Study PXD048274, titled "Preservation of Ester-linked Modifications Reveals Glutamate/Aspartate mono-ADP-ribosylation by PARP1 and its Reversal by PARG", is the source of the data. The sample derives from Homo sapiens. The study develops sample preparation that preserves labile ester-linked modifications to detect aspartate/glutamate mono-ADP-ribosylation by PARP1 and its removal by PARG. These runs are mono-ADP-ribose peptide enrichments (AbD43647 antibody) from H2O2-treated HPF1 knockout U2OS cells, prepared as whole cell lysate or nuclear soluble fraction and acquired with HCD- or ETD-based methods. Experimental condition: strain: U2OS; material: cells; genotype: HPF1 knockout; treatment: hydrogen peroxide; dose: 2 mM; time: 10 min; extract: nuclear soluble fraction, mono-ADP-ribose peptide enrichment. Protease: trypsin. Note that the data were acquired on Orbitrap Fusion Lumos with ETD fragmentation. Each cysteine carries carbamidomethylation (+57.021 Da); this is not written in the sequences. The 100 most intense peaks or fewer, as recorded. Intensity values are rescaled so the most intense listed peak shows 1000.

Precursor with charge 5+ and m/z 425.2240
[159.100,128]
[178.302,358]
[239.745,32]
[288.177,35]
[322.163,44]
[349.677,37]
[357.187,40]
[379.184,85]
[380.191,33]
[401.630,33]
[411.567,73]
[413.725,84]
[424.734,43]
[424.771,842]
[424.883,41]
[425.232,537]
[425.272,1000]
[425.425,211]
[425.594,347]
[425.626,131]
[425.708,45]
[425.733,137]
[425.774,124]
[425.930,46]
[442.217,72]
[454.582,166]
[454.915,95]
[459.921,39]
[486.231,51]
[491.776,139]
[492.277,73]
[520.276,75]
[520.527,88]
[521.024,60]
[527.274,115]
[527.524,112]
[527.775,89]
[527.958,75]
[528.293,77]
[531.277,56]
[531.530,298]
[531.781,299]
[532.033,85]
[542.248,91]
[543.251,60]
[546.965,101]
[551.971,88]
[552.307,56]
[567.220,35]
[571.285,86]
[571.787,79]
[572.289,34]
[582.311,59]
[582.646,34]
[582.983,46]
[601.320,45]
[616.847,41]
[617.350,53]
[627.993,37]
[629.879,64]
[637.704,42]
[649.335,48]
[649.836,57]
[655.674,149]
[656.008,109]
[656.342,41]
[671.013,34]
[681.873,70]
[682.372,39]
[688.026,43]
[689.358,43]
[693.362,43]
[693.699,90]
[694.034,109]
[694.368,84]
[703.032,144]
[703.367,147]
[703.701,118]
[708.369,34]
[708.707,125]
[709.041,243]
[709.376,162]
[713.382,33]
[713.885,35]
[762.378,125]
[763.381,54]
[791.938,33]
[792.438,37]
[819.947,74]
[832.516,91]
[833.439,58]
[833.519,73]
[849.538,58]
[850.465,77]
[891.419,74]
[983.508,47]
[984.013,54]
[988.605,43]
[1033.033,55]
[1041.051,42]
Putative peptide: PQNEYIELHRKRYGYR
P(correct): 99%
Molecular formula: C95H144N30O26
Calculated monoisotopic mass: 2121.0868 Da
Bond coverage: 11 of 15
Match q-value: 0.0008
Protein match: Ribosome biogenesis protein NSA2 homolog (NSA2, O95478)
Protein positions: 2-17
Taxon: Homo sapiens
Neutral mass: 2121.084 Da
Assigned peaks:
m/z 159.100: z1
m/z 322.163: z2
m/z 349.677: z5(2+)
m/z 357.187: c3
m/z 379.184: z3
m/z 380.191: z3+1
m/z 411.567: z9(3+)
m/z 413.725: z6(2+)
m/z 454.582: z10(3+)
m/z 454.915: z10(3+) isotope
m/z 486.231: c4
m/z 491.776: z7(2+)
m/z 492.277: z7(2+) isotope
m/z 531.277: p(4+)
m/z 542.248: z4
m/z 543.251: z4 isotope
m/z 571.285: c9(2+)
m/z 571.787: c9(2+) isotope
m/z 572.289: c9(2+) 2nd isotope
m/z 582.311: c13(3+)
m/z 582.646: c13(3+) isotope
m/z 582.983: c13(3+) 2nd isotope
m/z 601.320: c14(3+)
m/z 616.847: z9(2+)
m/z 617.350: z9(2+) isotope
m/z 649.335: c10(2+)
m/z 649.836: c10(2+) isotope
m/z 655.674: c15(3+)
m/z 656.008: c15(3+) isotope
m/z 656.342: c15(3+) 2nd isotope
m/z 713.382: c11(2+)
m/z 713.885: c11(2+) isotope
m/z 762.378: c6
m/z 763.381: c6 isotope
m/z 891.419: c7